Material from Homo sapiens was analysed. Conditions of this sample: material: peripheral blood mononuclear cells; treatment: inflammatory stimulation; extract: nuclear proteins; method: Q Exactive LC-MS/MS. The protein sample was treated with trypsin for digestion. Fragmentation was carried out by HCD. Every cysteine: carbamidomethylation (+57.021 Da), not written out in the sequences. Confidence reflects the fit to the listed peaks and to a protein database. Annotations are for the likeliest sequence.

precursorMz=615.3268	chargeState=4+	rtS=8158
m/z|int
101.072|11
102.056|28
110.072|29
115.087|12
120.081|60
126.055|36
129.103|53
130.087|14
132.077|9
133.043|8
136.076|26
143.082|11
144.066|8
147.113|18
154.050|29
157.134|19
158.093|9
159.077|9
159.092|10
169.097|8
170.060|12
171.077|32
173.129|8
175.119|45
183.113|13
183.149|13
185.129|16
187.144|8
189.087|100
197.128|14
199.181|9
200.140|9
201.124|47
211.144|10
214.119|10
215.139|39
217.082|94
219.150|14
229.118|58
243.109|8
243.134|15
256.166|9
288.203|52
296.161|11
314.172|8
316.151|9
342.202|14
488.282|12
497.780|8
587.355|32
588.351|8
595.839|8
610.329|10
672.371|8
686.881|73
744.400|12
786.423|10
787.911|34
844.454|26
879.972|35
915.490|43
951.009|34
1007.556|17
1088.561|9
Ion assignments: Imm-E (102.056), int AA-28 (115.087), int AA (143.082), int LA-28 (157.134), y1-17 (158.093), int LS-28 (173.129), y1 (175.119), int LS-18 (183.113), int LA (185.129), a2 (189.087), int LS (201.124), int AAA (214.119), int EL-28 (215.139), b2 (217.082), int EV (229.118), int EL (243.134), int LAA (256.166), y2 (288.203), int ELA-18 (296.161), int ELA (314.172), b3 (316.151), int VEL (342.202), y4 (488.282), y5 (587.355), y12^2 (686.881), y13^2 (744.400), y14^2 (787.911), y15^2 (844.454), y16^2 (879.972), y17^2 (915.490), y18^2 (951.009), y19^2 (1007.556), y10 (1088.561)
Putative peptide: SEVELAAALSDKRGLESDVAELR
ID confidence: 99%
Competing matches: none
Elemental formula: C103H176N30O39
Calculated mass: 2457.2711 Da
Mass error: +2.8 ppm
Intensity explained: 65%
Bond coverage: 15 of 22
Protein match: Lamin-B2 (LMNB2, Q03252)
Location: 159-181
Protein's organism: Homo sapiens
Neutral mass: 2457.278 Da
Residues whose order the peaks leave open: S1-E2, K12-R13, G14-D18, A20-E21